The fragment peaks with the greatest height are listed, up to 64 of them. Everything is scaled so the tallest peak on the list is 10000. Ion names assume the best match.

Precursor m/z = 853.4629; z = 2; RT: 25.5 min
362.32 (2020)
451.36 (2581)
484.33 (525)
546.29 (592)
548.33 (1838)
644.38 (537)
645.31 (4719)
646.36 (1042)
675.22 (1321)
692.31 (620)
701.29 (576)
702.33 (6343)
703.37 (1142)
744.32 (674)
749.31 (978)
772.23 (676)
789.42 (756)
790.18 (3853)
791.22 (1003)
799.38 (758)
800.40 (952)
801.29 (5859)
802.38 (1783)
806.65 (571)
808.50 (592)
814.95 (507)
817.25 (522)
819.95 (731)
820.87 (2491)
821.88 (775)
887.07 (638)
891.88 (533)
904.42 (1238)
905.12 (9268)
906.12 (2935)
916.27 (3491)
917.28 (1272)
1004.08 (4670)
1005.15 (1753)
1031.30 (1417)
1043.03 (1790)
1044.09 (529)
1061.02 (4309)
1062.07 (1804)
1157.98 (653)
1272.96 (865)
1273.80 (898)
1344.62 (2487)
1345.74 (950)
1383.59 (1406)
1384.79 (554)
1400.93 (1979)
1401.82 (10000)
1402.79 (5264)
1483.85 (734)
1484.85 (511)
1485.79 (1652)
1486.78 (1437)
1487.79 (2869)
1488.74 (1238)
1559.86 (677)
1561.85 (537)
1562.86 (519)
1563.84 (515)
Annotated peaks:
m/z 362.32: b1
m/z 451.36: y1
m/z 546.29: b3
m/z 548.33: y2
m/z 645.31: y3
m/z 646.36: y3 isotope
m/z 675.22: b4
m/z 702.33: y4
m/z 703.37: y4 isotope
m/z 772.23: b5-18
m/z 790.18: b5
m/z 791.22: b5 isotope
m/z 801.29: y5
m/z 802.38: y5 isotope
m/z 887.07: b6-18
m/z 905.12: b6
m/z 906.12: b6 isotope
m/z 916.27: y6
m/z 917.28: y6 isotope
m/z 1004.08: b7
m/z 1005.15: b7 isotope
m/z 1031.30: y7
m/z 1061.02: b8
m/z 1062.07: b8 isotope
m/z 1344.62: y10
m/z 1345.74: y10 isotope
Proposed sequence: [+304.2054]-GPSEDDVGPPK[+304.2054] - confident
Modifications: an iTRAQ 8-plex tag on the N-terminus and an iTRAQ 8-plex tag on K11 | Mass error: -1.8 ppm | Explained intensity: 59% | Measured neutral mass: 1704.911 Da | Residues whose order the peaks leave open: P2-S3

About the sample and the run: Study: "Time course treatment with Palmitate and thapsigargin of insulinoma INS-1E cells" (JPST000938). The biological material was derived from Rattus rattus. Experimental condition: material: INS-1E insulinoma cells; strain: INS-1E. Digest: trypsin. Instrument: LTQ Orbitrap Velos; fragmentation: CID. MS2 resolution: low (0.5 m/z tolerance).